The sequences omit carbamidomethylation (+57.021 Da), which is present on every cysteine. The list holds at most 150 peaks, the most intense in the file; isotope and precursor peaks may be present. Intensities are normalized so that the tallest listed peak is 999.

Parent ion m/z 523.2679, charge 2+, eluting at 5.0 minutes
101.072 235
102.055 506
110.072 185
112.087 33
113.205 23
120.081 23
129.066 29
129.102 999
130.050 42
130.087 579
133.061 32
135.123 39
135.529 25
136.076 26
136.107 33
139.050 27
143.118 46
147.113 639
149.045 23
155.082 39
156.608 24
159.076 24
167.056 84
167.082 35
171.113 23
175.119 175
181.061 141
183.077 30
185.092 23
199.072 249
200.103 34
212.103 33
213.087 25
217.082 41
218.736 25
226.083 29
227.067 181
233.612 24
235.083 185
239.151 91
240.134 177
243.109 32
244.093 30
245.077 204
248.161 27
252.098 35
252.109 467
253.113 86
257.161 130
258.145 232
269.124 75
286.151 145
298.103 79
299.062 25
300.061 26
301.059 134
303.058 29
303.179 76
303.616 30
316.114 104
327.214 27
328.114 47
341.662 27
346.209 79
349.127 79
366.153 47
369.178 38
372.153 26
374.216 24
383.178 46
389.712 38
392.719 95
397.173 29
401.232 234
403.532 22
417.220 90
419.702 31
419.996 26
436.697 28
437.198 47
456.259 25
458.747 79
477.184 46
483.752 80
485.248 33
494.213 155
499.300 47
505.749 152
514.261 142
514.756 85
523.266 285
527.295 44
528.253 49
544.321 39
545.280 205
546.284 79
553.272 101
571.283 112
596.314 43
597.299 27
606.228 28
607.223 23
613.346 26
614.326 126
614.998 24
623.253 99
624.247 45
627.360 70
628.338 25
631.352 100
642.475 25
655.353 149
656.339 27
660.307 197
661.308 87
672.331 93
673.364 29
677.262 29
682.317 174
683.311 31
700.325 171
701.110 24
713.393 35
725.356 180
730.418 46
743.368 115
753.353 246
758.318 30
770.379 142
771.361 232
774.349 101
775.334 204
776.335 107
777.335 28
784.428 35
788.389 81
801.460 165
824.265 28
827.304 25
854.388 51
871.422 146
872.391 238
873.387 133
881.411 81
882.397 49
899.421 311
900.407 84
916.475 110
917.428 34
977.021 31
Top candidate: EDAVREAQK
Assignment confidence: 99%
Close rivals: none
Chemical formula: C42H72N14O17; Calculated mass: 1044.5200 Da; Precursor mass error: +1.2 ppm; Cleavages seen: 8 of 8; Protein: Vigilin (Hdlbp, Q8VDJ3); Protein positions: 780-788; Protein's organism: Mus musculus; Measured neutral mass: 1044.521 Da
Ions assigned: 101.072 [imm Q], 102.055 [a1], 112.087 [imm R-NH3], 129.102 [y1-H2O], 130.087 [y1-NH3], 143.118 [int. AV-CO], 147.113 [y1], 171.113 [int. AV], 200.103 [int. AQ], 217.082 [a2], 227.067 [b2-H2O], 245.077 [b2], 257.161 [y2-H2O], 258.145 [y2-NH3], 286.151 [int. RE], 298.103 [b3-H2O], 316.114 [b3], 327.214 [int. AVR], 341.662 [b6-H2O++], 346.209 [y3], 392.719 [y7-NH3++], 397.173 [b4-H2O], 401.232 [y7++], 456.259 [int. AVRE], 458.747 [y8++], 485.248 [int. REAQ], 514.261 [precursor-H2O++], 514.756 [precursor-NH3++], 523.266 [precursor++], 553.272 [b5-H2O], 571.283 [b5], 613.346 [y5-H2O], 614.326 [y5-NH3], 631.352 [y5], 672.331 [a6], 682.317 [b6-H2O], 700.325 [b6], 713.393 [y6-NH3], 730.418 [y6], 743.368 [a7], 753.353 [b7-H2O], 771.361 [b7], 784.428 [y7-NH3], 801.460 [y7], 871.422 [a8], 881.411 [b8-H2O], 882.397 [b8-NH3], 899.421 [b8]
Likely co-fragmented peptide: NHNQEAPNDQNQR (3+, m/z 522.23): 175.119 [y1], 252.109 [b2], 303.179 [y2], 366.153 [b3], 417.220 [y3], 494.213 [b4], 545.280 [y4], 623.253 [b5], 660.307 [y5], 774.349 [y6]

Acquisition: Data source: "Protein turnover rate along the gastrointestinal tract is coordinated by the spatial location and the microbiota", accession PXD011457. The sample was prepared from Mus musculus. Epithelial cells were lysed in boiling SDS buffer, digested with LysC by FASP and fractionated by SAX into pH fractions. Mucus samples were prepared by FASP with guanidinium chloride. Analysis was by nanoLC-MS/MS on a Q Exactive. Recorded for this sample: treatment: germ-free. Peptide fragmentation: HCD.